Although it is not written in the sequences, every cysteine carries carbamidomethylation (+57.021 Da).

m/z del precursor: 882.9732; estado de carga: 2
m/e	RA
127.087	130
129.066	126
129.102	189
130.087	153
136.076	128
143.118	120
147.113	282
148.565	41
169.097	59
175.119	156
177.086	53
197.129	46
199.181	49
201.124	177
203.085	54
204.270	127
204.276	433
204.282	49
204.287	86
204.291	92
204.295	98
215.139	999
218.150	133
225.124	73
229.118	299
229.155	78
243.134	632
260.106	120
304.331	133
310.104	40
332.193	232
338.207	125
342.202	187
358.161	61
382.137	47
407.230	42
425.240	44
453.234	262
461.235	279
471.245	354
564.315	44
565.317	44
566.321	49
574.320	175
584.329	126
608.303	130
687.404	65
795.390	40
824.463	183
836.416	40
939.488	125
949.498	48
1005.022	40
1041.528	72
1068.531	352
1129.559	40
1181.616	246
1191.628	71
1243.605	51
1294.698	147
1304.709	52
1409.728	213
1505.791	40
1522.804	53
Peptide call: EILDLLEDHLIENAK
Match confidence: 99%
PTMs: none
Precursor mass error: +0.7 ppm
Backbone bonds with an ion: 13 of 14
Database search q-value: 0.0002
Order taken from the database: E1-I2
Assigned peaks: {"y1-18": 129.102, "y1-17": 130.087, "y1": 147.113, "y2-17": 201.124, "a2": 215.139, "y2": 218.150, "b2-18": 225.124, "internal LD": 229.118, "b2": 243.134, "y3": 332.193, "b3-18": 338.207, "internal ILD": 342.202, "internal LED": 358.161, "internal EDH": 382.137, "b4-18": 453.234, "y4": 461.235, "b4": 471.245, "b5-18": 566.321, "y5": 574.320, "b5": 584.329, "y6": 687.404, "y7": 824.463, "y8": 939.488, "y9": 1068.531, "y10": 1181.616, "b10": 1191.628, "y11": 1294.698, "b11": 1304.709, "y12": 1409.728, "y13-17": 1505.791, "y13": 1522.804}

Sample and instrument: Enzyme used for proteolysis: trypsin. The spectra were recorded on Q Exactive.